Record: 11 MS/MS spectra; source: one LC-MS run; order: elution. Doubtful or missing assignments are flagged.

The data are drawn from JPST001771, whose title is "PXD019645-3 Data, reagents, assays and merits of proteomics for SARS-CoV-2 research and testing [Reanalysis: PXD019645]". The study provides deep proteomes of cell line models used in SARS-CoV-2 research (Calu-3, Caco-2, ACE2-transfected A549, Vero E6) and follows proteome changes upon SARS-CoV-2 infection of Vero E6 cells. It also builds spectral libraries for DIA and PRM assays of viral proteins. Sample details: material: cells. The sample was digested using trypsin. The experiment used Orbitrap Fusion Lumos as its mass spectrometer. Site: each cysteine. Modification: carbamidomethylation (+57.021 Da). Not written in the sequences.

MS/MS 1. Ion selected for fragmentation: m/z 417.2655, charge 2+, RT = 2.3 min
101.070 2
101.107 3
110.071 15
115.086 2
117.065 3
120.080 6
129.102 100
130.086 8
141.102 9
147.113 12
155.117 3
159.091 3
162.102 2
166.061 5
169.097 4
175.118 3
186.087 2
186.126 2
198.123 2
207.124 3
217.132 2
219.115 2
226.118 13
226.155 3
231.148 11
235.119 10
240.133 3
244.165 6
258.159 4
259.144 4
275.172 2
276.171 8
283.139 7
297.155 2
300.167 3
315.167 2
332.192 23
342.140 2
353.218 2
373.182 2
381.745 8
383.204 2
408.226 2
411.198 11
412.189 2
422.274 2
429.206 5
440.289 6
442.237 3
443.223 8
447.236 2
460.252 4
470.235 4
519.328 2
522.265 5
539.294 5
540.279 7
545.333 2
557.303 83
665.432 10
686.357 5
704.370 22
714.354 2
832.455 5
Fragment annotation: -
Candidates, best first: unassigned

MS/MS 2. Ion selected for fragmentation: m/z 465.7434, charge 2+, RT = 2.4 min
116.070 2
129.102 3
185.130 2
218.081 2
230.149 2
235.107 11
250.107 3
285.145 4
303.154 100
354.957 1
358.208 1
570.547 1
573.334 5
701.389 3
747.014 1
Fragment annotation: -
Candidates, best first: unassigned

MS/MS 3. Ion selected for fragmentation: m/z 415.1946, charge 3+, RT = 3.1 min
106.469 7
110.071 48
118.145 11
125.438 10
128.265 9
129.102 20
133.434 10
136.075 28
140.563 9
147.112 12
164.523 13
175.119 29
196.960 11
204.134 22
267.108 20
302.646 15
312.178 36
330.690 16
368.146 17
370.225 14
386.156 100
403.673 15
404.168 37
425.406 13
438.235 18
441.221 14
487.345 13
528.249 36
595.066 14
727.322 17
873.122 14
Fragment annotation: -
Candidates, best first: none found

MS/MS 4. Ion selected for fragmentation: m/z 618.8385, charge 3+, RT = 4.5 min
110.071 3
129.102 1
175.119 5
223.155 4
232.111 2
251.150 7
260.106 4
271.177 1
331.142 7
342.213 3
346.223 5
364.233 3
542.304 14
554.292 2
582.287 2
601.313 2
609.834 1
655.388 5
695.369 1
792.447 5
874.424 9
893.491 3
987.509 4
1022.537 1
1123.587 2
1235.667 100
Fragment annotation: -
Candidates, best first: no confident match
Part of the spectrum fits: LTETHLPAQAR, charge 2, m/z 618.84; its peaks: 175.119 y1+, 542.304 y5+, 582.287 b5+, 655.388 y6+, 695.369 b6+, 792.447 y7+, 893.491 y8+, 1022.537 y9+, 1123.587 y10+

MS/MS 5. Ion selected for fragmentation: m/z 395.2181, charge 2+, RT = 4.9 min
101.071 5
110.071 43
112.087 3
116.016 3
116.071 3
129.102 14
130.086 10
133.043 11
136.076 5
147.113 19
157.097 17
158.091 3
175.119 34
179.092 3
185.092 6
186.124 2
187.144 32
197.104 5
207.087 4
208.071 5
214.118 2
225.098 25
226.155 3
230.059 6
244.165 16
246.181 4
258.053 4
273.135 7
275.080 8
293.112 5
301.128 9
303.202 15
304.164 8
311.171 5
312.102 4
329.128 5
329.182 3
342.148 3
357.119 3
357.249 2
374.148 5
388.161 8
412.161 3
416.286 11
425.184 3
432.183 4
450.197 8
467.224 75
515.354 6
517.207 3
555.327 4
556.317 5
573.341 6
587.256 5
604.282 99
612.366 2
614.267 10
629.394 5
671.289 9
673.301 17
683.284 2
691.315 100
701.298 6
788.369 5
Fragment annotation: 147.113 y1+, 246.181 y2+, 303.202 y3+, 416.286 y4+, 515.354 y5+, 629.394 y6+, 275.080 b2+, 374.148 b3+, 129.102 y1-H2O+, 130.086 y1-NH3+, 612.366 y6-NH3+, 258.053 b2-NH3+, 357.119 b3-NH3+, 133.043 a1+
Candidates, best first:
  CNVIGVK | probable, 90%
Modified residues: only the fixed ones; Error: +0.2 ppm; Order taken from the database: none

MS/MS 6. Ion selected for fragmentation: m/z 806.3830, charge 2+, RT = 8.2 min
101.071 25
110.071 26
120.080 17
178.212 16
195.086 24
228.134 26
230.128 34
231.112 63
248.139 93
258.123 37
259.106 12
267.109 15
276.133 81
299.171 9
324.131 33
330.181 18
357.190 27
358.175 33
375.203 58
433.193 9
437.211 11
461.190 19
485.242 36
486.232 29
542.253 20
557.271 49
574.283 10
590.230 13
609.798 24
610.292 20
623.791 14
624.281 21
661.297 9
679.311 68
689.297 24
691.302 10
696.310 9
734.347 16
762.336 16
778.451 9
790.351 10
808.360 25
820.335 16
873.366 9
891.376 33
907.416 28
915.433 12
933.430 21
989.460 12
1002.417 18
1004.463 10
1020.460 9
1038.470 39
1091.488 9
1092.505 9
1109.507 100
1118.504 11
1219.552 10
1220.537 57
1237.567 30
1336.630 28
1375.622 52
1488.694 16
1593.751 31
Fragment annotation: 485.242 y4+, 542.253 y5+, 679.311 y6+, 808.360 y7+, 907.416 y8+, 1038.470 y9+, 1109.507 y10+, 1237.567 y11+, 1336.630 y12+, 276.133 b2+, 375.203 b3+, 661.297 y6-H2O+, 790.351 y7-H2O+, 1020.460 y9-H2O+, 1091.488 y10-H2O+, 1219.552 y11-H2O+, 1220.537 y11-NH3+, 258.123 b2-H2O+, 259.106 b2-NH3+, 357.190 b3-H2O+, 358.175 b3-NH3+, 486.232 b4-NH3+, 557.271 b5-NH3+, 915.433 b8-H2O+, 623.791 b11-H2O++, 624.281 b11-NH3++, 1375.622 b12-H2O+, 1488.694 b13-H2O+, 101.071 a1+, 248.139 a2+, 195.086 int HG, 228.134 int VQ, 267.109 int EH, 299.171 int VQA, 324.131 int EHG, 437.211 int GHEL, 461.190 int EHGH, 110.071 imm. H, 120.080 imm. F
Candidates, best first:
  QFVQAMVEHGHELS | secure, 99%
Modified residues: none; Error: +0.2 ppm; Order taken from the database: Q1-F2, H11-S14

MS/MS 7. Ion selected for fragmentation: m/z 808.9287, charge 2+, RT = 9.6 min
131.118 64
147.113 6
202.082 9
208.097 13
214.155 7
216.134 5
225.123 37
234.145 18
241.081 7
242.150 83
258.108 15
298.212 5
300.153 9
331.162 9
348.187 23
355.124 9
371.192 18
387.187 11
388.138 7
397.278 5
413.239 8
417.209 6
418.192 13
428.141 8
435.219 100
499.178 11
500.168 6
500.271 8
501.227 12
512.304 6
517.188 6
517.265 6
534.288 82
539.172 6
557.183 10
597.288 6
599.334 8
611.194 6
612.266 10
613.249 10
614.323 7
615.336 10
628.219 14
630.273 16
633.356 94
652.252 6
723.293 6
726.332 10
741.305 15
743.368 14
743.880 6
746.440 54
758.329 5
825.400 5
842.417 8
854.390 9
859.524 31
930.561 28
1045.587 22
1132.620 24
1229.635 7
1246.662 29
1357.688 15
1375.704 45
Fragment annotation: 147.113 y1+, 234.145 y2+, 1246.662 y12+, 1375.704 y13+, 242.150 b2+, 371.192 b3+, 216.134 y2-H2O+, 500.271 y10-NH3++, 1229.635 y12-NH3+, 1357.688 y13-H2O+, 225.123 b2-NH3+, 726.332 b7-NH3+, 214.155 a2+
Candidates, best first:
  QLEETAALNVSQVSK | uncertain, 60%
  another sequence or form | uncertain, 40%

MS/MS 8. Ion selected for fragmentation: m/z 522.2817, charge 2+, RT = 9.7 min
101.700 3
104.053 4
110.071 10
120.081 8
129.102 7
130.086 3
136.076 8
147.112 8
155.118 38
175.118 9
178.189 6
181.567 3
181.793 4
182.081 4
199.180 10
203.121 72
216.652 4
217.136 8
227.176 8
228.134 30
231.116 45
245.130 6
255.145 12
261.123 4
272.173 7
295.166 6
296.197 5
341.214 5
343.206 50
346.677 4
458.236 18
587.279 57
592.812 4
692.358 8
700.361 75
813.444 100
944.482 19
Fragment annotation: 175.118 y1+, 272.173 y2+, 343.206 y3+, 458.236 y4+, 587.279 y5+, 700.361 y6+, 813.444 y7+, 944.482 y8+, 231.116 b2+, 255.145 y2-NH3+, 203.121 a2+, 199.180 int LL-CO, 217.136 int ML-CO, 227.176 int LL, 245.130 int ML, 104.053 imm. M
Candidates, best first:
  VMLLEDAPR | secure, 99%
Modified residues: none; Error: +0.7 ppm; Order taken from the database: none

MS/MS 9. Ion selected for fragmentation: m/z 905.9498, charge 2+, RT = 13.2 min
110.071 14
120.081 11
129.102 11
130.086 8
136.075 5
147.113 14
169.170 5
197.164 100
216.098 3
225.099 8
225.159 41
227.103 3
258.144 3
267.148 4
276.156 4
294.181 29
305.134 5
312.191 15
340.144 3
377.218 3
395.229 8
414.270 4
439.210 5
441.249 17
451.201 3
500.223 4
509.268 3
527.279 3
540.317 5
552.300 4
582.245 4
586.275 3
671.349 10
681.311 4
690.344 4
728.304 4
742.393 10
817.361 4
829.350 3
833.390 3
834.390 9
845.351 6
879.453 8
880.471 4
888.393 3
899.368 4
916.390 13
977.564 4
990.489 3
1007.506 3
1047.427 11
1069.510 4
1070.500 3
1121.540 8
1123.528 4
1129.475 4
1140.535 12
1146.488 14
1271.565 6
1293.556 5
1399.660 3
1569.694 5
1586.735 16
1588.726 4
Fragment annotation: -
Candidates, best first: no reliable match

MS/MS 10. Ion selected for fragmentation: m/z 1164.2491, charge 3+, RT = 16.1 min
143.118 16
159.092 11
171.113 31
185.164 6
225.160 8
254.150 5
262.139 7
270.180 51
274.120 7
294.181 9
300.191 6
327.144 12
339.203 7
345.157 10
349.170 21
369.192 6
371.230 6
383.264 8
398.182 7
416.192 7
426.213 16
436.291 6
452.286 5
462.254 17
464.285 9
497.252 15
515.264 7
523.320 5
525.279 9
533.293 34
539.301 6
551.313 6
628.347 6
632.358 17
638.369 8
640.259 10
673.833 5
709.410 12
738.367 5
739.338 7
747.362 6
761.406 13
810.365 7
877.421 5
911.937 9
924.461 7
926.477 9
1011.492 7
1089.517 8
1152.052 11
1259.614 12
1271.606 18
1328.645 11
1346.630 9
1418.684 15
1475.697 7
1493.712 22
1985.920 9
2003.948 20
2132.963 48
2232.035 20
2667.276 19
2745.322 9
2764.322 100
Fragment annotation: 262.139 y2+, 349.170 y3+, 462.254 y4+, 533.293 y5+, 632.358 y6+, 761.406 y7+, 924.461 y8+, 1011.492 y9+, 1271.606 y11+, 1418.684 y12+, 2667.276 y25+, 2764.322 y26+, 171.113 b2+, 270.180 b3+, 383.264 b4+, 497.252 y9-H2O++, 452.286 b5-H2O+, 638.369 b6-H2O+, 709.410 b7-H2O+, 143.118 a2+, 254.150 int PVG, 274.120 int SW, 294.181 int PPV, 300.191 int VLS, 327.144 int SWA-H2O, 345.157 int SWA, 371.230 int VALS, 464.285 int PPVGL, 640.259 int PYSYE, 159.092 imm. W
Candidates, best first:
  AVVLSWAPPVGLSCGPHSGLSFPYSYEVALSDK | probable, 90%
Modified residues: only the fixed ones; Error: -0.7 ppm; Order taken from the database: A1-V2, S5-A7, P9-S21, P23-Y24, D32-K33

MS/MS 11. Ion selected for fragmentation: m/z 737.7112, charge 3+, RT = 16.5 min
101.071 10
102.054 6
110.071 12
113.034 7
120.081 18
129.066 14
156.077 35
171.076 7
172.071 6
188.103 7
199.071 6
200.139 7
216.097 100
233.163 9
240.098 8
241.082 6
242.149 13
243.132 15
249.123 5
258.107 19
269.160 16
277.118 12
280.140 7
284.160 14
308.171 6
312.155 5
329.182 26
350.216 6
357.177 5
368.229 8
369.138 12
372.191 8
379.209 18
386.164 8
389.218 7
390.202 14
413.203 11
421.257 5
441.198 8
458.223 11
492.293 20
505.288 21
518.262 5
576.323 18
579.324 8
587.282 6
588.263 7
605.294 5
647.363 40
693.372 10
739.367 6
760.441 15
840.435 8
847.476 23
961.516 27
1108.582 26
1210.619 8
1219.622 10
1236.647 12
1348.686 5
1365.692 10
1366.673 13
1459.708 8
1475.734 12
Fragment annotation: -
Candidates, best first: unidentified